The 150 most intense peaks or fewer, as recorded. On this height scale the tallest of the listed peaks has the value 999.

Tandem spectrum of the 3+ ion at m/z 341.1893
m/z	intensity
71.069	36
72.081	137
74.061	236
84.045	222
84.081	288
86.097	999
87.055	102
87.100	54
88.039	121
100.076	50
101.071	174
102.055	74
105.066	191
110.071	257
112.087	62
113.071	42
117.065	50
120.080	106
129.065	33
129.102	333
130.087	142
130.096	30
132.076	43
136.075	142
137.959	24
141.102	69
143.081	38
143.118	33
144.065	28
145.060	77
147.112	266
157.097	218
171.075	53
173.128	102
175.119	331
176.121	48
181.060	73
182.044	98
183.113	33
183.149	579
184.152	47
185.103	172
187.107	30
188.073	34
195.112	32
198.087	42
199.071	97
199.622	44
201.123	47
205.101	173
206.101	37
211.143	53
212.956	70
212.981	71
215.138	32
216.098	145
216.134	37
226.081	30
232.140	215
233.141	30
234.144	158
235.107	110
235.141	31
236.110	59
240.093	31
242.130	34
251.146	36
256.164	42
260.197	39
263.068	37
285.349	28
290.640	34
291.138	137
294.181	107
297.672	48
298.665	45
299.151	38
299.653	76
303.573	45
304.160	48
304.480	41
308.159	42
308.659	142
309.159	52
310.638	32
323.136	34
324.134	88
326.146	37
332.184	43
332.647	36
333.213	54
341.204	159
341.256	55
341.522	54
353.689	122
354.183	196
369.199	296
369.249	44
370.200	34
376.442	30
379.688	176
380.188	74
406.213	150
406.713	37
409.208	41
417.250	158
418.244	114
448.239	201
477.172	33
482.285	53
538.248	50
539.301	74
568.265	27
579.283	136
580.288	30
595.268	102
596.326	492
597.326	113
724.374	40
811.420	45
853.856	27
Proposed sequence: PISQGGIHGR
Est. probability: 99%
Lower-ranked matches: nothing close
Molecular formula: C43H72N16O13 | Cleavages seen: 8 of 9 | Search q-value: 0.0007 | Precursor neutral mass: 1020.546 Da | Order not fixed by the main ion series: P1-I2
Identified fragments: 84.045 [immonium Q-NH3]; 86.097 [immonium L/I]; 87.100 [immonium L/I isotope]; 101.071 [immonium Q]; 110.071 [immonium H]; 112.087 [immonium R-NH3]; 175.119 [y1]; 176.121 [y1 isotope]; 183.149 [a2]; 184.152 [a2 isotope]; 185.103 [y3++]; 211.143 [b2]; 232.140 [y2]; 233.141 [y2 isotope]; 298.665 [y6++]; 354.183 [y7-NH3++]; 369.199 [y3]; 370.200 [y3 isotope]; 406.213 [y8++]; 406.713 [y8++ isotope]; 409.208 [b4-NH3]; 482.285 [y4]; 539.301 [y5]; 596.326 [y6]; 597.326 [y6 isotope]; 724.374 [y7]; 811.420 [y8]

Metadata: Sample organism: Bos taurus. Proteolysis: trypsin. The peptides were measured on Q Exactive HF.